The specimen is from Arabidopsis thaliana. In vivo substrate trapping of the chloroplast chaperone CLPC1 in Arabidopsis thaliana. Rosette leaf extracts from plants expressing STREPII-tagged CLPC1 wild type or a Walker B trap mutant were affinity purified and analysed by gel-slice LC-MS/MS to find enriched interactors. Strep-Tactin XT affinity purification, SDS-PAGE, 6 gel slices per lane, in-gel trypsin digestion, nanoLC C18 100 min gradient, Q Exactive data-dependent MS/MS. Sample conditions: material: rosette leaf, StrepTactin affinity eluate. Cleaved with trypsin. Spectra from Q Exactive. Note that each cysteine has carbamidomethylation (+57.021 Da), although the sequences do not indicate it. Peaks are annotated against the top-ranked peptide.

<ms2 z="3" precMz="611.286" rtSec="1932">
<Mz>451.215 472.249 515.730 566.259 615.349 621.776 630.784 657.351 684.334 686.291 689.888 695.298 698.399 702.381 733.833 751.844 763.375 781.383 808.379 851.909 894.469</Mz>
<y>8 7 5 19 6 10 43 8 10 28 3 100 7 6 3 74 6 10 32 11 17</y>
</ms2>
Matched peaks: 657.351 = y4, 451.215 = y6++, 515.730 = y7++, 566.259 = y8++, 630.784 = y9++, 695.298 = y10++, 751.844 = y11++, 808.379 = y12++, 851.909 = y13++, 621.776 = y9-H2O++, 686.291 = y10-H2O++
Call: ESLLEETEEDYYRR
ID confidence: 0.99
Mods: none | Molecular formula: C78H118N20O31 | Explained intensity: 82% | Bonds covered: 9 of 13 | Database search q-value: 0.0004